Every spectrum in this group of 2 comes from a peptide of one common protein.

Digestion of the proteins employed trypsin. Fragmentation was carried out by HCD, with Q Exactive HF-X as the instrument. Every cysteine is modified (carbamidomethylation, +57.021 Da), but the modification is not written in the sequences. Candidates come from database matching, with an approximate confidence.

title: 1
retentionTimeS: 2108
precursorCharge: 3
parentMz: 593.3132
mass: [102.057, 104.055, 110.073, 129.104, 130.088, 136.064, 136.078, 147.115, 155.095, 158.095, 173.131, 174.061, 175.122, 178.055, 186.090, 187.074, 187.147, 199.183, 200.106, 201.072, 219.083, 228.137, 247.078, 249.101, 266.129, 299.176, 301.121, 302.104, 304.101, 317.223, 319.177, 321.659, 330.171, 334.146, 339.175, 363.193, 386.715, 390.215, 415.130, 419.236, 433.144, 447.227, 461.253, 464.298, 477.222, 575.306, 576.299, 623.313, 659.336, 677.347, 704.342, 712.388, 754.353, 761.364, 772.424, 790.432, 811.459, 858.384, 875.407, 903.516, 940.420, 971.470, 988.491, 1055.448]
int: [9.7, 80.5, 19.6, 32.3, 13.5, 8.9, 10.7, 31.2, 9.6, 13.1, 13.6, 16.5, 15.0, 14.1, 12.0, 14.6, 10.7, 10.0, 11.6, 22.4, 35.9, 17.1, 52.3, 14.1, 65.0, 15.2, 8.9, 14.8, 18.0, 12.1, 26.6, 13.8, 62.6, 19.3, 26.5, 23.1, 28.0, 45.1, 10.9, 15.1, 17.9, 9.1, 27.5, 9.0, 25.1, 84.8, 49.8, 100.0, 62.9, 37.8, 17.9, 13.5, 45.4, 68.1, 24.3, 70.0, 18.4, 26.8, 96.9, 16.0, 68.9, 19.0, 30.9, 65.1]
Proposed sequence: HQPNVTIINGENAASGR
Match confidence: high
Annotated peaks:
| m/z | ion |
|---|---|
| 102.057 | imm(E) |
| 110.073 | imm(H) |
| 158.095 | y1-NH3 |
| 175.122 | y1 |
| 186.090 | NA internal |
| 187.074 | GE internal |
| 228.137 | IN internal |
| 249.101 | b2-NH3 |
| 266.129 | b2 |
| 301.121 | NGE internal |
| 319.177 | y3 |
| 330.171 | b6-H2O++ |
| 339.175 | b6++ |
| 386.715 | b7-H2O++ |
| 390.215 | y4 |
| 461.253 | y5 |
| 477.222 | b4 |
| 576.299 | b5 |
| 659.336 | b12++ |
| 677.347 | b6 |
| 704.342 | y7 |
| 761.364 | y8 |
| 772.424 | b7-H2O |
| 790.432 | b7 |
| 858.384 | y9-NH3 |
| 875.407 | y9 |
| 903.516 | b8 |
| 971.470 | y10-NH3 |
| 988.491 | y10 |
Looks chimeric with: MDGEMPYTDK (2+, m/z 593.75): y1 147.115, b2 247.078, b3 304.101, y3 363.193, b4 433.144, y5 623.313, y6 754.353, y8 940.420, y9 1055.448

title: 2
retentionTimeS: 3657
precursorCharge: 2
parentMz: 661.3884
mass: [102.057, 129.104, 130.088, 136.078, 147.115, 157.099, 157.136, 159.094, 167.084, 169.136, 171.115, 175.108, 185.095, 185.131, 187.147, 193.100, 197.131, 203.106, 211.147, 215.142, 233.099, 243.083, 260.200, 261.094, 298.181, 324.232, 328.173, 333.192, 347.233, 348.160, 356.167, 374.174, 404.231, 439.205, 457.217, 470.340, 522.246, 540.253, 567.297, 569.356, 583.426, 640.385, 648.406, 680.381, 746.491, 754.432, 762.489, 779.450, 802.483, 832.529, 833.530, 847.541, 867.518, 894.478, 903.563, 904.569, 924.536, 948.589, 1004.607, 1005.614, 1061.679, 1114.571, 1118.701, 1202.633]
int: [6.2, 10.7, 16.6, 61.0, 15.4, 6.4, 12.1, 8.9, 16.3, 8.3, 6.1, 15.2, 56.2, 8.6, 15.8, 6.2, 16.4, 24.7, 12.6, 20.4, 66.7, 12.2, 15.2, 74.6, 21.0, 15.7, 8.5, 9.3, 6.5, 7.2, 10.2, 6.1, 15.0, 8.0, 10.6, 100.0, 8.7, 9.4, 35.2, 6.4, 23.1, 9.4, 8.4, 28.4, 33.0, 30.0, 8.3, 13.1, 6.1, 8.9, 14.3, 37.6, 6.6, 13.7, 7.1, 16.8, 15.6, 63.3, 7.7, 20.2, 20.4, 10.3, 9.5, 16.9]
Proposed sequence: EMITTYLPLLK
Match confidence: high
Annotated peaks:
| m/z | ion |
|---|---|
| 102.057 | a1 |
| 129.104 | y1-H2O |
| 130.088 | y1-NH3 |
| 136.078 | imm(Y) |
| 147.115 | y1 |
| 175.108 | TT-CO internal |
| 185.095 | TT-H2O internal |
| 187.147 | IT-CO internal |
| 197.131 | IT-H2O internal |
| 203.106 | TT internal |
| 211.147 | LP internal |
| 215.142 | IT internal |
| 233.099 | a2 |
| 243.083 | b2-H2O |
| 260.200 | y2 |
| 261.094 | b2 |
| 324.232 | LPL internal |
| 356.167 | b3-H2O |
| 457.217 | b4-H2O |
| 470.340 | y4 |
| 583.426 | y5 |
| 746.491 | y6 |
| 847.541 | y7 |
| 948.589 | y8 |
| 1061.679 | y9 |
Looks chimeric with: RLGELANLGYDVLYAASR (3+, m/z 661.03): y3 333.192, y4 404.231, y5 567.297, b6 640.385, y6 680.381, b7 754.432, y7 779.450, b8 867.518, y8 894.478, b9 924.536, y10 1114.571, b11 1202.633

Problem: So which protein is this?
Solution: 2'3' and 3'5' cyclic nucleotide monophosphates phosphodiesterase involved in biofilm formation (pdeB, A0A1D2KHD5, Brochothrix thermosphacta).

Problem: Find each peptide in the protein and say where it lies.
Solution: EMITTYLPLLK (16-26), HQPNVTIINGENAASGR (29-45).

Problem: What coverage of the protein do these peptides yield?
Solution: Coverage 11% (28/266 residues).